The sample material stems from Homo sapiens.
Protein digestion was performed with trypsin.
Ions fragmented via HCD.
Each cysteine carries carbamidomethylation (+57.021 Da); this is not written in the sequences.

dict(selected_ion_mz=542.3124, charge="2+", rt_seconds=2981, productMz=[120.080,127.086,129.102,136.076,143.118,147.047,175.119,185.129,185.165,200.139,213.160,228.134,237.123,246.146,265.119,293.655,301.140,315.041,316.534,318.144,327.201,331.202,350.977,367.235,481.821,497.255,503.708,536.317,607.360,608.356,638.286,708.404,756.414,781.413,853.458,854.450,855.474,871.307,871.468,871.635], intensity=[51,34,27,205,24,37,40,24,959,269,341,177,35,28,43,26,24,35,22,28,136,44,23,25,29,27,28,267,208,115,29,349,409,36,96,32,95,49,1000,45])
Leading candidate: VIYTAFTLR
Confidence in the match: 99%
Monoisotopic mass: 1082.6124 Da
Error: -2.0 ppm
Source protein: Pseudouridylate synthase PUS7L (PUS7L, Q9H0K6)
Protein positions: 300-308
Precursor neutral mass: 1082.610 Da
Order not fixed by the main ion series: V1-I2, F6-L8
Fragment assignments: imm. F = 120.080; imm. Y = 136.076; y1 = 175.119; a2 = 185.165; b2 = 213.160; int(YT-CO) = 237.123; int(YT) = 265.119; y4 = 536.317; y5 = 607.360; y6 = 708.404; y7-H2O = 853.458; y7-NH3 = 854.450; y7 = 871.468